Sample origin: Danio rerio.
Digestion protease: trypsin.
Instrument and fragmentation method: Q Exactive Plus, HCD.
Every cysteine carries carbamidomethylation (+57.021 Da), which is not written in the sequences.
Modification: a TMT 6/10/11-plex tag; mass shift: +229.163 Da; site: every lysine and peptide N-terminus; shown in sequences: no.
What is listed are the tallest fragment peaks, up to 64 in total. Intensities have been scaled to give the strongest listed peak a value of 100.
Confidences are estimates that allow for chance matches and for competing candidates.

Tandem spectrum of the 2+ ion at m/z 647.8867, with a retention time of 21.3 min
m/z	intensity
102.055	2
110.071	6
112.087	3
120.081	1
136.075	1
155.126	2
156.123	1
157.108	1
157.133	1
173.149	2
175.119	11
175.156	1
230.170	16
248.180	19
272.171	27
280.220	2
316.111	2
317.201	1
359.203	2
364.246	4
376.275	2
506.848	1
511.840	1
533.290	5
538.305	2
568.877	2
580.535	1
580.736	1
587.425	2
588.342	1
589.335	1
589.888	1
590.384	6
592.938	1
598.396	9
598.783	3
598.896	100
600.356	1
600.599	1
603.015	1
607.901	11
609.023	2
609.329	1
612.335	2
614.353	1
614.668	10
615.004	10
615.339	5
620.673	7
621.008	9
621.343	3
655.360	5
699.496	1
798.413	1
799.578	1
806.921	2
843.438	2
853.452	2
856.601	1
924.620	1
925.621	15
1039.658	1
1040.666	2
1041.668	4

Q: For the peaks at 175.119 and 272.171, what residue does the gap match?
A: It works out to 97.052, which fits proline (P) (residue mass 97.053).

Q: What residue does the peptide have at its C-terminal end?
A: R, arginine.

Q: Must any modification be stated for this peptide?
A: Yes. Modification entry: phosphorylation on S5.

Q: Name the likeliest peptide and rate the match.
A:
1. KVLGS[+79.9663]PR [98%]

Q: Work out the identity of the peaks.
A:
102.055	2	?
110.071	6	?
112.087	3	imm R-NH3
120.081	1	?
136.075	1	?
155.126	2	?
156.123	1	?
157.108	1	y1-H2O
157.133	1	?
173.149	2	?
175.119	11	y1
175.156	1	?
230.170	16	whole tag
248.180	19	?
272.171	27	y2
280.220	2	?
316.111	2	?
317.201	1	?
359.203	2	?
364.246	4	?
376.275	2	?
506.848	1	?
511.840	1	b6-H3PO4 2+
533.290	5	?
538.305	2	?
568.877	2	?
580.535	1	?
580.736	1	?
587.425	2	b1
588.342	1	?
589.335	1	?
589.888	1	?
590.384	6	?
592.938	1	?
598.396	9	?
598.783	3	?
598.896	100	p-H3PO4 2+
600.356	1	?
600.599	1	?
603.015	1	?
607.901	11	?
609.023	2	?
609.329	1	?
612.335	2	?
614.353	1	?
614.668	10	?
615.004	10	?
615.339	5	?
620.673	7	?
621.008	9	?
621.343	3	?
655.360	5	?
699.496	1	?
798.413	1	?
799.578	1	b3
806.921	2	?
843.438	2	?
853.452	2	?
856.601	1	b4
924.620	1	?
925.621	15	b5-H3PO4
1039.658	1	?
1040.666	2	?
1041.668	4	?

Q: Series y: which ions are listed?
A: y1 and y2.